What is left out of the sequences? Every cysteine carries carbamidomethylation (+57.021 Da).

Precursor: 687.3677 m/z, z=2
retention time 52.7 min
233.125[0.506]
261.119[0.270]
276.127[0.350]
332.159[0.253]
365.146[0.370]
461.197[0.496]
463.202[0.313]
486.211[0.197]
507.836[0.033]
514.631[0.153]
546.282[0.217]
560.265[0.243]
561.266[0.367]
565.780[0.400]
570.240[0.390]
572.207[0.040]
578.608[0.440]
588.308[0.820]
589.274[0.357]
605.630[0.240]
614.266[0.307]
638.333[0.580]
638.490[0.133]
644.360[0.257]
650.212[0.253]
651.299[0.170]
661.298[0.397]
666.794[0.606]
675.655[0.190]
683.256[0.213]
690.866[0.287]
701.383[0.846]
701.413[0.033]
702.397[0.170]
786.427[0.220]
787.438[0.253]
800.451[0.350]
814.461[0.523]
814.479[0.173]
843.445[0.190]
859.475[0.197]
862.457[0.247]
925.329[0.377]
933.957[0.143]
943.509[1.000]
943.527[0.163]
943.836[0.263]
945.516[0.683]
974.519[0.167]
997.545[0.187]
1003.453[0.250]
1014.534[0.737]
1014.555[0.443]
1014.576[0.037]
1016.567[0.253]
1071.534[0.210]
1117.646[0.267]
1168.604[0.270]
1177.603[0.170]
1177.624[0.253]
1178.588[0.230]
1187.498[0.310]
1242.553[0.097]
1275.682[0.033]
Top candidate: VPYAELLGLQDR, 0.99
Modifications: none | Formula: C62H100N16O19 | Calculated monoisotopic mass: 1372.7351 Da | Precursor error: -10.3 ppm | Share of listed intensity explained: 18% | Bond coverage: 7 of 11 | Precursor neutral mass: 1372.721 Da
Fragment assignments:
b5	560.265
y5	588.308
y6	701.383
b7	786.427
y7	814.479
b8	843.445
y8	943.527
y9-NH3	997.545
y9	1014.555
y10	1177.624

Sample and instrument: Sample details: organism: Macaca fascicularis; material: sperm. Proteins were proteolysed with trypsin. MS instrument: timsTOF Pro.